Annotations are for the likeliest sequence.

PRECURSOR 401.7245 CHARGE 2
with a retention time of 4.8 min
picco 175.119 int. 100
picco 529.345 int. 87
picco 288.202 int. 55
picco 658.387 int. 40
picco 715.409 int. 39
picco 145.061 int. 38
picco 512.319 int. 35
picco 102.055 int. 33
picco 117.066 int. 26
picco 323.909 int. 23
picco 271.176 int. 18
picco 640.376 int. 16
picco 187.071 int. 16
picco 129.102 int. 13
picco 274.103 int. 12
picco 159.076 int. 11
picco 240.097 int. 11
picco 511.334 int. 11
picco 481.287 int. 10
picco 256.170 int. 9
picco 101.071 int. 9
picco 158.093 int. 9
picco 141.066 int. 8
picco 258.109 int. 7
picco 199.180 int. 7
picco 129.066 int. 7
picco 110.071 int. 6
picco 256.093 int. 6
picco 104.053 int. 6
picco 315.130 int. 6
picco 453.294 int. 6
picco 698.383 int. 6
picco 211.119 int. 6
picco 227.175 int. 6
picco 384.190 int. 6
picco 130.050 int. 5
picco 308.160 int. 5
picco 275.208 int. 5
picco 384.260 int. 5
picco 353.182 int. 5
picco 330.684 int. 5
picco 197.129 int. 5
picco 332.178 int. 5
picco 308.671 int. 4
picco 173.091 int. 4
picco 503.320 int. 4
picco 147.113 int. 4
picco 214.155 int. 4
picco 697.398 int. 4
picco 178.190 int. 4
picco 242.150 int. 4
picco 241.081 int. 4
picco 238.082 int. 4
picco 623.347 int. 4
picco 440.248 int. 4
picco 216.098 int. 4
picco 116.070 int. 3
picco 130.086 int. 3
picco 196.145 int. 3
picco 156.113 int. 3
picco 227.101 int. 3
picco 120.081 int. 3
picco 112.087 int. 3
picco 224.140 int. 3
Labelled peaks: 101.071 imm Q | 102.055 imm E | 112.087 imm R-NH3 | 117.066 a2 | 145.061 b2 | 158.093 y1-NH3 | 159.076 internal-GE-CO | 175.119 y1 | 187.071 internal-GE | 199.180 internal-LL-CO | 214.155 internal-QL-CO | 227.175 internal-LL | 240.097 internal-EQ-H2O | 242.150 internal-QL | 256.093 b3-H2O | 258.109 internal-EQ | 271.176 y2-NH3 | 274.103 b3 | 288.202 y2 | 315.130 internal-GEQ | 384.260 y3-NH3 | 511.334 y4-H2O | 512.319 y4-NH3 | 529.345 y4 | 640.376 y5-H2O | 658.387 y5 | 697.398 y6-H2O | 698.383 y6-NH3 | 715.409 y6
Interpretation: SGEQLLR
Chance of being right: 80%
Alternatives: SGEQILR (confidence 10%)
Leucine and isoleucine cannot be told apart here.

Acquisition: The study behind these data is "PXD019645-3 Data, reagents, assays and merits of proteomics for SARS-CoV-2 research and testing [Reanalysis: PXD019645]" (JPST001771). Conditions of this sample: material: cells. Digest: trypsin. Source instrument: Orbitrap Fusion Lumos.